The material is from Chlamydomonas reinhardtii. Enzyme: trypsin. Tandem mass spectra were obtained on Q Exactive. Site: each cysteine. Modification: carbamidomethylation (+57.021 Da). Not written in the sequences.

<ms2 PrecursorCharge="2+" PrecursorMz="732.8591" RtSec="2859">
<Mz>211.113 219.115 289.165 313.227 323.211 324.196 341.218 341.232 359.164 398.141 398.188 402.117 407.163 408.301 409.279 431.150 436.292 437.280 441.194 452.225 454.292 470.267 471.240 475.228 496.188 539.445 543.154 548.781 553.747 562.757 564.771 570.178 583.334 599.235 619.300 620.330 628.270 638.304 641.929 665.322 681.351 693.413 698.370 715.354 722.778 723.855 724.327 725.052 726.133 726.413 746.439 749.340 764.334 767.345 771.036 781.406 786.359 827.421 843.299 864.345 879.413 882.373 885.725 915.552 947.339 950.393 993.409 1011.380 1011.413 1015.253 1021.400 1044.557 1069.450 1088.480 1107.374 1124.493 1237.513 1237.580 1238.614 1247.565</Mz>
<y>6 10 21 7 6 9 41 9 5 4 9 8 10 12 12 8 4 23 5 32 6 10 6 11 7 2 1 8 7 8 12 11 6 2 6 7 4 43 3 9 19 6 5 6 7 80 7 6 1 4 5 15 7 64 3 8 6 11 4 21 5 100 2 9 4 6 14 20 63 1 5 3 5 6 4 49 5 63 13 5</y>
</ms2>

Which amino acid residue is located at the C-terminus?
The residue is arginine (R).

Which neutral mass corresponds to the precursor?
Taking the proton mass 1.00728 off the m/z and then multiplying by 2 gives 1463.704 Da.

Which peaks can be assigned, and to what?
[(882.37, "y6"), (723.86, "prec-H2O++"), (767.35, "y5"), (1237.58, "y9"), (1011.41, "y7"), (1124.49, "y8"), (638.30, "y4"), (341.22, "b3"), (452.23, "y3"), (437.28, "b4-NH3"), (289.17, "y2"), (681.35, "b6-NH3"), (749.34, "y5-H2O"), (993.41, "y7-H2O"), (827.42, "b7"), (324.20, "b3-NH3"), (562.76, "y8++"), (553.75, "y8-H2O++"), (313.23, "a3"), (583.33, "b5"), (323.21, "b3-H2O"), (619.30, "y9++"), (698.37, "b6"), (436.29, "b4-H2O")]

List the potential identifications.
QVLIEDEWYNR (very high, 99%)